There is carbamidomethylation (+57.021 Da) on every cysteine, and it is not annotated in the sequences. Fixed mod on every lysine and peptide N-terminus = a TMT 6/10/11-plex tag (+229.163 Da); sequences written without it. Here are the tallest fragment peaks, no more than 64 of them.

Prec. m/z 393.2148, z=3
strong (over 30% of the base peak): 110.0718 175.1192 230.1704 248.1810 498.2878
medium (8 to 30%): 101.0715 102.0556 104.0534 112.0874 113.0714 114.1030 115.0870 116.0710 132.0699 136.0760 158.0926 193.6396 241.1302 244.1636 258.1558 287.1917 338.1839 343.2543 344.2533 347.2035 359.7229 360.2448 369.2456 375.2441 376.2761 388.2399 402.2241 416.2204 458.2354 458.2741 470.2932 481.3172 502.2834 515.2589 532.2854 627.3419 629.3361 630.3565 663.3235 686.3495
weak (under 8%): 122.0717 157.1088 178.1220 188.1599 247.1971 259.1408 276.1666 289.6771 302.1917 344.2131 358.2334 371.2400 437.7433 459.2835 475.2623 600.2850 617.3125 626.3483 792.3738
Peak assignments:
175.1192 y1
276.1666 y2
347.2035 y3
475.2623 y4
532.2854 y5
663.3235 y6
792.3738 y7
193.6396 b1(2+)
416.2204 b5(2+)
157.1088 y1-H2O
158.0926 y1-NH3
258.1558 y2-H2O
259.1408 y2-NH3
458.2354 y4-NH3
515.2589 y5-NH3
498.2878 b2-NH3
686.3495 b4-NH3
101.0715 imm Q
102.0556 imm E
104.0534 imm M
112.0874 imm R-NH3
230.1704 cleaved tag
Best match: REMGQATR
Certainty: 0.99
Formula: C44[13C]4H85N16[15N]O15S
Theoretical neutral mass: 1176.6236 Da
Mass error: -0.9 ppm
Matched intensity: 44%
Bonds covered: 7 of 7
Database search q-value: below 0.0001
From protein: Cartilage intermediate layer protein 2 (Cilp2, D3Z7H8)
Residues: 1136-1143
Order not fixed by the main ion series: none

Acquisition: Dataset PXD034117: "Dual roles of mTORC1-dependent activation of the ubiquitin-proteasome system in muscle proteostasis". The origin of the sample is Mus musculus. Cleavage enzyme: trypsin. Instrument = Q Exactive HF.